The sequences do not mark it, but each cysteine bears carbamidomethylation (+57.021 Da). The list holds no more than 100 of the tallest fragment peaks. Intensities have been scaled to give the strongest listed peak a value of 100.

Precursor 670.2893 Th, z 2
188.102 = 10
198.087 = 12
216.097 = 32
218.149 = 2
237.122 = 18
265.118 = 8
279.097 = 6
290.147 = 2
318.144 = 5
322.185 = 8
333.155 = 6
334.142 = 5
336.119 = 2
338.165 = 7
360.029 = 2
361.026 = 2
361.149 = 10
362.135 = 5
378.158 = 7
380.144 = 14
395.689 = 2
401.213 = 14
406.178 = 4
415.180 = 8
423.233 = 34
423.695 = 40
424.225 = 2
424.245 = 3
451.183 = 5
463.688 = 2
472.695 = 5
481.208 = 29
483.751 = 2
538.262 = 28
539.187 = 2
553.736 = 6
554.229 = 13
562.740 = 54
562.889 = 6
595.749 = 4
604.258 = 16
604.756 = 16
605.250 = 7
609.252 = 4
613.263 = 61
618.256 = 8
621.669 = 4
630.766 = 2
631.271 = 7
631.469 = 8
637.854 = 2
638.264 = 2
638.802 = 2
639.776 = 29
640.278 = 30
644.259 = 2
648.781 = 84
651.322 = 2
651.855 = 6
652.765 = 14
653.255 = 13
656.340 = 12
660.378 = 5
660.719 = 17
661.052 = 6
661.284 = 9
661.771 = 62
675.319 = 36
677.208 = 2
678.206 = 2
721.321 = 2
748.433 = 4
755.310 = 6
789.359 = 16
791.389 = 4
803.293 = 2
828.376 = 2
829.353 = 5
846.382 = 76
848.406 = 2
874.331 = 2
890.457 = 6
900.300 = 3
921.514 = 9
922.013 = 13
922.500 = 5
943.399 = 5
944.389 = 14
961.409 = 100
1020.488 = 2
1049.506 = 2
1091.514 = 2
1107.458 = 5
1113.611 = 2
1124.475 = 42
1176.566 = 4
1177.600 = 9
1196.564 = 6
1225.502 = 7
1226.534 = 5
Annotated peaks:
m/z 188.102: a2
m/z 198.087: b2-H2O
m/z 216.097: b2
m/z 237.122: internal TY-CO
m/z 265.118: internal TY
m/z 279.097: internal YD
m/z 322.185: y2
m/z 336.119: internal YDG
m/z 338.165: y5++
m/z 361.149: b3-H2O
m/z 362.135: internal TYD-H2O
m/z 380.144: internal TYD
m/z 415.180: y7-NH3++
m/z 423.233: y3
m/z 423.695: y7++
m/z 472.695: y8-NH3++
m/z 481.208: y8++
m/z 538.262: y4
m/z 553.736: y9-H2O++
m/z 554.229: y9-NH3++
m/z 562.740: y9++
m/z 604.258: y10-H2O++
m/z 604.756: y10-NH3++
m/z 613.263: y10++
m/z 661.284: parent-H2O++
m/z 661.771: parent-NH3++
m/z 675.319: y5
m/z 789.359: y6
m/z 828.376: y7-H2O
m/z 829.353: y7-NH3
m/z 846.382: y7
m/z 900.300: b8-NH3
m/z 943.399: y8-H2O
m/z 944.389: y8-NH3
m/z 961.409: y8
m/z 1124.475: y9
Putative peptide: (carb)-ATYDGNHDTFR [very high]
PTMs: carbamylation on the N-terminus
Precursor error: +3.8 ppm
Matched intensity: 64%
Order not fixed by the main ion series: F10-R11

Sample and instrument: organism=Homo sapiens. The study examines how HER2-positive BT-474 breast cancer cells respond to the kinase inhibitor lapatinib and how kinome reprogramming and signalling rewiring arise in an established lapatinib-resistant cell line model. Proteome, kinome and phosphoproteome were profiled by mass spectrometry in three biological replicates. Enzyme used for proteolysis: trypsin. The method of fragmentation was HCD.